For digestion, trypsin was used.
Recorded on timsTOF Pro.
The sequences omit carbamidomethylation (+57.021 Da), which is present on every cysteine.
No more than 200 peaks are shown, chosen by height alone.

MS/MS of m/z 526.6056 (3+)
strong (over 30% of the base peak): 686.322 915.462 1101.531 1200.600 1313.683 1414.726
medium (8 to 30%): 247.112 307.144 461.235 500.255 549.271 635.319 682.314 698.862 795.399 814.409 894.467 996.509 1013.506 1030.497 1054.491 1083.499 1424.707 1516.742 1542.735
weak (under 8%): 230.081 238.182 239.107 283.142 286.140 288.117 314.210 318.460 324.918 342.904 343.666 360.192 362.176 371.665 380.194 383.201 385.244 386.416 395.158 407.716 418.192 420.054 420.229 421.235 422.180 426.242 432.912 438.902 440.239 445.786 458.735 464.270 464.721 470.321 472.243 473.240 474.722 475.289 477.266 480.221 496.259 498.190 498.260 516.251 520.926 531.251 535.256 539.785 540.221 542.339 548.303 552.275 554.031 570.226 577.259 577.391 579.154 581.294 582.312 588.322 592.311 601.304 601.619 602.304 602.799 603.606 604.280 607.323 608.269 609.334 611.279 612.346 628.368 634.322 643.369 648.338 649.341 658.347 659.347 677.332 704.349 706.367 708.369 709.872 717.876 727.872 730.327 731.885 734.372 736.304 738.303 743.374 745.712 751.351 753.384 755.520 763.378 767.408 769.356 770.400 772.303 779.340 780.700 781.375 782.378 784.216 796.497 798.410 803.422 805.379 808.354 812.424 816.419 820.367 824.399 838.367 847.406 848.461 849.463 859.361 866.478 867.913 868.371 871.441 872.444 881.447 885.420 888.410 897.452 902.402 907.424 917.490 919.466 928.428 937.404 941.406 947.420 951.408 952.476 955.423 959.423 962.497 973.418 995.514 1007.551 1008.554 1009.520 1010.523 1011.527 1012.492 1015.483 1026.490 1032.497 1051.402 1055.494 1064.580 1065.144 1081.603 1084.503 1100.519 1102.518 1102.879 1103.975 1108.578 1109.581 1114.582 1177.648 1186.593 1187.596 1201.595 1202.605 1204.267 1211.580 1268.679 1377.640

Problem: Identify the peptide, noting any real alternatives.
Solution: {"YTLVADTKHEICK": 0.99}

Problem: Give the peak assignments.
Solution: 247.112 (b2-18), 286.140 (int(VAD)), 288.117 (int(ADT)), 307.144 (y2), 343.666 (y5^2+), 360.192 (b3-18), 380.194 (int(HEI)), 385.244 (int(TLVA)), 407.716 (y6^2+), 420.229 (y3), 421.235 (y3 isotope), 477.266 (b4), 520.926 (precursor-17^3+), 531.251 (y4-18), 540.221 (int(HEIC)), 548.303 (b5), 549.271 (y4), 648.338 (y11-18^2+), 686.322 (y5), 698.862 (y12-18^2+), 814.409 (y6), 897.452 (y7-18), 915.462 (y7), 1011.527 (b9-18), 1012.492 (b9-17), 1030.497 (y8), 1083.499 (y9-18), 1084.503 (y9-18 isotope), 1101.531 (y9), 1200.600 (y10), 1201.595 (y10 isotope), 1202.605 (y10 2nd isotope), 1313.683 (y11), 1414.726 (y12)

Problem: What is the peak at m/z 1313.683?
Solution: The ion observed at m/z 1313.683 is y11. It represents the last 11 residues (LVADTKHEICK), charge 1+.

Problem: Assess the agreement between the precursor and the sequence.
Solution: Theoretical m/z 526.6046; mass error +1.9 ppm.